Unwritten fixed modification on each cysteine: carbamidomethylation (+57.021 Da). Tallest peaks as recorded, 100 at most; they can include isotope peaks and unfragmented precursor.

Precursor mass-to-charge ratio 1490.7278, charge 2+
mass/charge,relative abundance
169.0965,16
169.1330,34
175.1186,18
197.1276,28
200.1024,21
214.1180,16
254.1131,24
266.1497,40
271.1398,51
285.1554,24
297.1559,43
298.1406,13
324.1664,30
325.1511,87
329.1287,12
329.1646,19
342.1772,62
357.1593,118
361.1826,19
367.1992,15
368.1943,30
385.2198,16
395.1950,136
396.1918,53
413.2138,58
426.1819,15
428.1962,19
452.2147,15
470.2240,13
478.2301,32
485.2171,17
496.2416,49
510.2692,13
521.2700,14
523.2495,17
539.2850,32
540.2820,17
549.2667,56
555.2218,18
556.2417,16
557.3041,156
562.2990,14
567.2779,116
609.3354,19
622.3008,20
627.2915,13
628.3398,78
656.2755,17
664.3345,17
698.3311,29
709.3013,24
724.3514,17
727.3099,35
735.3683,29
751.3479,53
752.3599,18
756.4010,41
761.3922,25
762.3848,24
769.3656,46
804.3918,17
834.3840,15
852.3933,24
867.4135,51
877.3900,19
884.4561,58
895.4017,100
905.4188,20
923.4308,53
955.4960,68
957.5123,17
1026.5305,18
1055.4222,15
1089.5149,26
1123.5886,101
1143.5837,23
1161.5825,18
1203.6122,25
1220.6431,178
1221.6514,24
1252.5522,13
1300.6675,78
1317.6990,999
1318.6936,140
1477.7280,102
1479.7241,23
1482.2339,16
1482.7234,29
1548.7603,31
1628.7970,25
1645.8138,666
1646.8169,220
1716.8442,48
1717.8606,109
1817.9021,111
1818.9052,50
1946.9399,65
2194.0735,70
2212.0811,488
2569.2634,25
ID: QAAAAPVCPPAETAPACPPPAAQQAPVGER (0.99)
Molecular formula: C127H202N38O41S2 | Mass error: +2.7 ppm | Bonds covered: 24 of 29 | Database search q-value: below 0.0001 | Source protein: Uncharacterized protein (g.33576, A0A1B6GL70) | Measured neutral mass: 2979.441 Da
What each peak is:
mz,ion
169.0965,internal AP
169.1330,internal PV-CO
175.1186,y1
197.1276,internal PV
200.1024,b2
214.1180,internal AAA
254.1131,b3-NH3
266.1497,internal PPA
271.1398,b3
285.1554,internal AAAA
297.1559,internal QAP
298.1406,internal PAE
324.1664,b4-H2O
325.1511,b4-NH3
329.1287,internal PAC
342.1772,b4
357.1593,internal PVC
361.1826,y3
368.1943,internal PAAQ
385.2198,a5
395.1950,internal PPAE
396.1918,b5-NH3
413.2138,b5
426.1819,internal CPPA
428.1962,internal APVC
470.2240,internal PAETA
496.2416,internal PPAET
510.2692,b6
557.3041,y5
562.2990,internal PPPAAQ
567.2779,internal PPAETA
609.3354,b7
622.3008,internal PVCPPA
628.3398,y6
751.3479,b8-H2O
756.4010,y7
769.3656,b8
884.4561,y8
955.4960,y9
1026.5305,y10
1123.5886,y11
1203.6122,y12-NH3
1220.6431,y12
1221.6514,y12 isotope
1300.6675,y13-NH3
1317.6990,y13
1318.6936,y13 isotope
1477.7280,y14
1548.7603,y15
1628.7970,y16-NH3
1645.8138,y16
1646.8169,y16 isotope
1716.8442,y17
1817.9021,y18
1818.9052,y18 isotope
1946.9399,y19
2194.0735,y22-H2O
2212.0811,y22

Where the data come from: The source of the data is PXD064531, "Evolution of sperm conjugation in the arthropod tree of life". Recorded for this sample: organism: Cuerna striata; material: spermatostyles (pooled from several males); extract: SDS-PAGE gel slice, in-gel tryptic digest; fraction: gel slice 2. Digestion protease: trypsin. The instrument was Orbitrap Fusion Lumos.